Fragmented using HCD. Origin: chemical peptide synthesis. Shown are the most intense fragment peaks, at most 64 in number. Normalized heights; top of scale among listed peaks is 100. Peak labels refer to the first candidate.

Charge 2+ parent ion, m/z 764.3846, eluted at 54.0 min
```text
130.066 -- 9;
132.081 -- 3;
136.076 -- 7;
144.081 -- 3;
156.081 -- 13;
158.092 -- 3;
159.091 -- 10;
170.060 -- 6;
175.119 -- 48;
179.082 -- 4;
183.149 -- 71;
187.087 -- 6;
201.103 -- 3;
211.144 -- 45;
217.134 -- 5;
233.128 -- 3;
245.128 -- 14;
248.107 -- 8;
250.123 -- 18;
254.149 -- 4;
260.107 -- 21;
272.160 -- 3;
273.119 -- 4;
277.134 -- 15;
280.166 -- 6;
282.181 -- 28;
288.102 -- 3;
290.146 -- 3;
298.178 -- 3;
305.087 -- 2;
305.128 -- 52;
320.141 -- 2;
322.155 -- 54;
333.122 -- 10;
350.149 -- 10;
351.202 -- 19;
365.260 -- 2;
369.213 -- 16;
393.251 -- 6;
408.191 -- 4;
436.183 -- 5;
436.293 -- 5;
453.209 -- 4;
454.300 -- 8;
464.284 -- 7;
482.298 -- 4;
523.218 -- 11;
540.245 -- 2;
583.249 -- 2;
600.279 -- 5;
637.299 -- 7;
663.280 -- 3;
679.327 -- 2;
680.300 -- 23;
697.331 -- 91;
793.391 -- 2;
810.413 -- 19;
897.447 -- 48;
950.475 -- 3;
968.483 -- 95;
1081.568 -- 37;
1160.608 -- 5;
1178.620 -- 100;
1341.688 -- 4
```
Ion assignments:
mz,ion
175.119,y1
290.146,y2
453.209,y3
600.279,y4
697.331,y5
810.413,y6
897.447,y7
968.483,y8
1081.568,y9
1178.620,y10
1341.688,y11
350.149,b2
158.092,y1-NH3
273.119,y2-NH3
436.183,y3-NH3
583.249,y4-NH3
679.327,y5-H2O
680.300,y5-NH3
793.391,y6-NH3
950.475,y8-H2O
1160.608,y10-H2O
322.155,a2
183.149,internal-PL-CO
211.144,internal-PL
217.134,internal-PF-CO
245.128,internal-PF
254.149,internal-LAS-H2O
272.160,internal-LAS
280.166,internal-SLP-H2O
282.181,internal-PLA
298.178,internal-SLP
369.213,internal-PLAS
408.191,internal-PFY
482.298,internal-PLASL
523.218,internal-PFYD
136.076,imm Y
159.091,imm W
Peptide candidates: {"WYPLASLPFYDR": "secure, 99%"}
Mods: none
Molecular formula: C76H102N16O18
Precursor neutral mass: 1526.755 Da